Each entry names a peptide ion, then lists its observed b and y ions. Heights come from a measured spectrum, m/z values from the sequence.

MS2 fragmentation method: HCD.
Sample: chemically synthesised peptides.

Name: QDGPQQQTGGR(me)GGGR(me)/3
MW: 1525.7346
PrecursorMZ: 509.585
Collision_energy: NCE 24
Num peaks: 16
244.093 16 b2
265.662 1 y5++
294.172 4 y6++
301.114 4 b3
322.683 22 y7++
360.199 3 y4
373.207 40 y8++
398.167 15 b4
437.236 85 y9++
501.265 100 y10++
526.226 5 b5
565.295 15 y11++
613.821 21 y12++
642.332 70 y13++
654.284 1 b6
699.845 17 y14++

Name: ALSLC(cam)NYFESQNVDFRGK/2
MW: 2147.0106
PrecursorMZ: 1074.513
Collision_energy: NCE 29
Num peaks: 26
185.128 23 b2
204.134 9 y2
272.160 45 b3
360.235 18 y3
385.245 9 b4
507.304 100 y4
545.275 9 b5
622.331 68 y5
659.318 9 b6
721.399 14 y6
802.379 5 y13++
822.381 18 b7
835.442 36 y7
882.394 32 y14++
938.936 27 y15++
963.501 18 y8
969.450 9 b8
982.452 55 y16++
1050.533 86 y9
1179.575 68 y10
1326.644 91 y11
1489.707 36 y12
1526.694 9 b13
1603.750 32 y13
1763.781 36 y14
1963.897 5 y16

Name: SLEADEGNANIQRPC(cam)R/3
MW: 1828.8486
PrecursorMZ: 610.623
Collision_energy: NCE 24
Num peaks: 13
201.123 26 b2
330.166 9 b3
401.203 3 b4
472.248 2 y7++
507.767 3 y8++
516.230 2 b5
564.788 3 y9++
593.299 25 y10++
657.820 17 y11++
715.334 35 y12++
750.852 59 y13++
815.374 100 y14++
816.337 1 b8

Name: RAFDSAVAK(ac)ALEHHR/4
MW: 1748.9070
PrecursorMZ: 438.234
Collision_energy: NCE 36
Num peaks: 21
175.119 38 y1
225.122 14 y3++
228.146 9 b2
311.507 1 y7+++
312.178 31 y2
346.185 9 y5++
375.214 21 b3
381.704 16 y6++
449.237 40 y3
466.757 35 y7++
490.241 95 b4
502.275 40 y8++
551.809 11 y9++
577.273 70 b5
578.279 51 y4
648.310 73 b6
691.363 47 y5
747.378 4 b7
762.401 100 y6
932.506 13 y7
1003.543 8 y8

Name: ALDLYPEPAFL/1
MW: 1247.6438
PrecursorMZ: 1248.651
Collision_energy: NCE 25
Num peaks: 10
279.170 3 y2
300.155 6 b3
413.239 12 b4
447.260 52 y4
576.303 22 y5
673.356 100 y6
802.398 8 b7
836.419 11 y7
970.488 4 b9
1117.556 4 b10